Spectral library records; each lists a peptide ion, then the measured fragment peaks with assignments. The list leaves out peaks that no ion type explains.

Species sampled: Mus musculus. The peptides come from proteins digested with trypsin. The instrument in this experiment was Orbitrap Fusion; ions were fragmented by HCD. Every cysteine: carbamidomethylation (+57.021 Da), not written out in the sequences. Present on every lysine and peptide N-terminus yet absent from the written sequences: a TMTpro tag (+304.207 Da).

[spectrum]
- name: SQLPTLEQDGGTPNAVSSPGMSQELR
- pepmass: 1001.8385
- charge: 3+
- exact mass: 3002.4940
171.11 [901] = AV internal; 175.12 [1912] = y1; 186.09 [1022] = NA internal; 212.10 [2820] = PN internal; 283.14 [3209] = PNA internal
288.20 [2116] = y2; 305.22 [1781] = whole tag; 520.31 [3068] = b2; 605.40 [1464] = a3; 633.39 [8060] = b3
831.49 [2463] = b5; 917.46 [7016] = y8; 944.58 [2135] = b6; 1004.48 [2710] = y9; 1073.62 [2519] = b7
1091.52 [9999] = y10; 1190.59 [2348] = y11; 1261.63 [1299] = y12; 1472.72 [6408] = y14
Estimated confidence: secure, 99%